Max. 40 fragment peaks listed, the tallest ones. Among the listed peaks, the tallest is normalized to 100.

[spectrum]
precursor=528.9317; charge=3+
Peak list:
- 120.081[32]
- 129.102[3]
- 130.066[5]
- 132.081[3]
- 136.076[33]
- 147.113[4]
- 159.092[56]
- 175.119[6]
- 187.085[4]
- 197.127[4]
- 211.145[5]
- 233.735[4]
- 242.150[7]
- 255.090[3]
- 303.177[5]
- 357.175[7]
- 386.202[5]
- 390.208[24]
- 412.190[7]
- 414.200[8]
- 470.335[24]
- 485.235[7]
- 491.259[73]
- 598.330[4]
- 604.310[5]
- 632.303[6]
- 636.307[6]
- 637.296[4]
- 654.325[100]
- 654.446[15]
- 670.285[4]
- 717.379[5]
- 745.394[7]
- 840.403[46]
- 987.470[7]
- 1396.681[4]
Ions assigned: 175.12 = y1 +R; 303.18 = y2 +Q; 390.21 = y3 +S; 491.26 = y4 +T; 654.33 = y5 +Y; 840.40 = y6 +W; 987.47 = y7 +F; 242.15 = b3 +IGA; 357.18 = b4 +D; 414.20 = b5 +G; 598.33 = b7 +LA; 745.39 = b8 +F; 636.31 = y5-H2O; 637.30 = y5-NH3; 412.19 = y6-NH3++; 485.24 = y7-H2O++; 1396.68 = y12-H2O; 386.20 = a5; 120.08 = F immonium; 136.08 = Y immonium; 159.09 = W immonium
Assignment: IGADGLAFWYTSQR (0.99)
Mods: none; Chemical formula: C73H105N19O21; Calculated monoisotopic mass: 1583.7732 Da; Matched intensity: 83%; Bond coverage: 10 of 13; Protein: Protein ERGIC-53 (LOC113500159, A0A7E5W8Y5); Protein positions: 102-115; Organism: Trichoplusia ni

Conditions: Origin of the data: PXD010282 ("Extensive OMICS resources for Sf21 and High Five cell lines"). The study covers Spodoptera frugiperda and Trichoplusia ni. Conditions of this sample: strain: High Five; material: cells; extract: tryptic peptides, high pH reversed-phase prefractionated; method: MaxQuant Andromeda peak list, HCD FTMS. Enzyme: trypsin. Where isotope peaks gave a fragment's charge, it was converted to its singly charged m/z.